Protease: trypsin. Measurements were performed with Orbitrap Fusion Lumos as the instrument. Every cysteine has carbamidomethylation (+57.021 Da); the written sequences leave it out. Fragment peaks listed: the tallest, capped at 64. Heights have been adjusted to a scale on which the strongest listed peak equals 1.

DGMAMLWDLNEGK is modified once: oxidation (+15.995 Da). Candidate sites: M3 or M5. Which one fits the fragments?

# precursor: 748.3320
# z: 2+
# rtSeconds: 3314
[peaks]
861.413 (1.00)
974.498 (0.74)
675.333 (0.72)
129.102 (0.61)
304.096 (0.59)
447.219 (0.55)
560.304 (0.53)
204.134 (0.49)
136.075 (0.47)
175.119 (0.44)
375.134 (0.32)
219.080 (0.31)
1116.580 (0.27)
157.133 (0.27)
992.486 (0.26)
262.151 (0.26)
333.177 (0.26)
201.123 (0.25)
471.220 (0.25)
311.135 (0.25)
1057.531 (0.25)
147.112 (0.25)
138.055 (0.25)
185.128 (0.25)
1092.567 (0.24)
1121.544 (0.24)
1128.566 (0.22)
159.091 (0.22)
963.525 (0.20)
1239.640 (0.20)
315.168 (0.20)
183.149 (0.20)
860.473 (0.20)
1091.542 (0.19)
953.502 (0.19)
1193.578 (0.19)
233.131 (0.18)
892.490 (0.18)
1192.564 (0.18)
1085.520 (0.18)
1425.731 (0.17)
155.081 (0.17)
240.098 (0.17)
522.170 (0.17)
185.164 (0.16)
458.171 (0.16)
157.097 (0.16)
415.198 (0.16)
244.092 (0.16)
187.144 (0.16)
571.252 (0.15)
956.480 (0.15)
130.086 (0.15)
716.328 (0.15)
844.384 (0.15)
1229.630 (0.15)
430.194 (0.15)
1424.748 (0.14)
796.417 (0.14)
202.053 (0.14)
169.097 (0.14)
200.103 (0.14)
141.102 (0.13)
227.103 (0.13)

Agreement with b3 at 304.096, b4 at 375.134 and y9 at 1121.544 is found for M5 but not for M3. The modification is located at M5, i.e. DGMAM[+15.9949]LWDLNEGK.

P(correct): 99%
Peak identities: y1 at 147.11, y2 at 204.13, y3 at 333.18, y4 at 447.22, y5 at 560.30, y6 at 675.33, y7 at 861.41, y8 at 974.50, y9 at 1121.54, y10 at 1192.56, b3 at 304.10, b4 at 375.13, b5 at 522.17, y1-H2O at 129.10, y1-NH3 at 130.09, y3-H2O at 315.17, y4-NH3 at 430.19, y7-NH3 at 844.38, y8-H2O at 956.48, y9-CH4SO at 1057.53, y10-CH4SO at 1128.57, b5-CH4SO at 458.17, b6-CH4SO at 571.25, prec-CH4SO++ at 716.33, int. AM[+15.9949] at 219.08, int. NE at 244.09, int. LWD at 415.20, immonium W at 159.09, y10 iso1 at 1193.58